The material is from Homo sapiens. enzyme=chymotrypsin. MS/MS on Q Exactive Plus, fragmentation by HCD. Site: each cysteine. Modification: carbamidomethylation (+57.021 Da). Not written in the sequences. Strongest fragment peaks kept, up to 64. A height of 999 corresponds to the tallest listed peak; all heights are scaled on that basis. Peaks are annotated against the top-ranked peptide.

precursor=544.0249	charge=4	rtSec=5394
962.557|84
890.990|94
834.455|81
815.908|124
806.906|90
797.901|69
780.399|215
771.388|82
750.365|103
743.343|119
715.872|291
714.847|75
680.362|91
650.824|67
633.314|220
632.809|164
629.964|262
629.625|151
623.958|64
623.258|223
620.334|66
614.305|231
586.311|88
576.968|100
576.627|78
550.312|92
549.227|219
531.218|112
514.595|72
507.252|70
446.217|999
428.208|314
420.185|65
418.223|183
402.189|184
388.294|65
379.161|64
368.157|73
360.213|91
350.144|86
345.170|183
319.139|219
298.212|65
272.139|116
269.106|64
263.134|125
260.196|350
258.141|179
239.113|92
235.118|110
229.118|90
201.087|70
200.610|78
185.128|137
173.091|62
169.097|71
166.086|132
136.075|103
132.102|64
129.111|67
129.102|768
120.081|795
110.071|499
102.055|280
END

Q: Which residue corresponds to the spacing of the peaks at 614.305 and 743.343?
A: The difference is 129.038, which corresponds to glutamate (E), residue mass 129.043.

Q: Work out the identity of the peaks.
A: 102.055 is immonium E, 110.071 is immonium H, 120.081 is immonium F, 132.102 is y1, 169.097 is internal PA, 173.091 is b3^2, 201.087 is internal AE, 260.196 is y2, 263.134 is b5-H2O^2, 269.106 is internal MH, 272.139 is b5^2, 345.170 is b3, 388.294 is y3, 418.223 is a4, 428.208 is b4-H2O, 446.217 is b4, 550.312 is y9^2, 576.627 is y15^3, 586.311 is a6, 614.305 is b6, 680.362 is y11^2, 715.872 is y12^2, 743.343 is b7, 771.388 is y13-H2O^2, 780.399 is y13^2, 806.906 is y14-H2O^2, 815.908 is y14^2, 962.557 is y8

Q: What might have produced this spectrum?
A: RGMTPAEAEMHFLENAKKL
How sure: confident, 99%

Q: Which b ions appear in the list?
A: b3, b4, b5, b6 and b7.

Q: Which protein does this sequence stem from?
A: Band 4.1-like protein 3 (EPB41L3, Q9Y2J2), residues 275 to 293.

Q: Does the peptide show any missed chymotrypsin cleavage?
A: 2, after F12 and L13.